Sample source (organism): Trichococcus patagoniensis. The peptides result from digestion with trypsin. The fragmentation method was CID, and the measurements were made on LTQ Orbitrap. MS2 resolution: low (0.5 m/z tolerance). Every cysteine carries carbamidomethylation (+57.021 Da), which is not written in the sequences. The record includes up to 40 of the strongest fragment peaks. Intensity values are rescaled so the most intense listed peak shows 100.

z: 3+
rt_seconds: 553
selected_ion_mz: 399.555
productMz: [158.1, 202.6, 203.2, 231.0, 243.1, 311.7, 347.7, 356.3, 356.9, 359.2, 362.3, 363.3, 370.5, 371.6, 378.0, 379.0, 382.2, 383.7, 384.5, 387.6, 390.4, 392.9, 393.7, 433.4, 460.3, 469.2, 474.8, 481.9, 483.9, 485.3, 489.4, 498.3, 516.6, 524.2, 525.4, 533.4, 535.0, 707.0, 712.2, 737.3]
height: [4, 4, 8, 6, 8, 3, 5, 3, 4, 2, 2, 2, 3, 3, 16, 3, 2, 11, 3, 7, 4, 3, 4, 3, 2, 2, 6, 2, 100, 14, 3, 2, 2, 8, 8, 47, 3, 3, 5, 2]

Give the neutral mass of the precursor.
It comes to 1195.643 Da, via (m/z − 1.00728) × 3.

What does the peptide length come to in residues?
Peptide length = 10 residues.

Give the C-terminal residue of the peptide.
K, lysine.

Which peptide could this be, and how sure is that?
MVTKDHPQIK
Confidence in the match: near certain, 99%

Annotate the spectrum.
483.9 -> y8++, 533.4 -> y9++, 485.3 -> y4, 524.2 -> y9-H2O++, 243.1 -> y2-NH3 or y4++, 203.2 -> a2, 231.0 -> b2, 712.2 -> b6, 433.4 -> y7++, 311.7 -> y5++, 737.3 -> y6, 469.2 -> b8++

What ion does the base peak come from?
The peak at m/z 483.9 is assigned to y8++, which represents the last 8 residues (TKDHPQIK), charge 2+.

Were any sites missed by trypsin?
Yes; the enzyme missed 1, after K4.

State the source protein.
Probable tRNA sulfurtransferase (thiI, A0A2T5IR58), residues 32 to 41.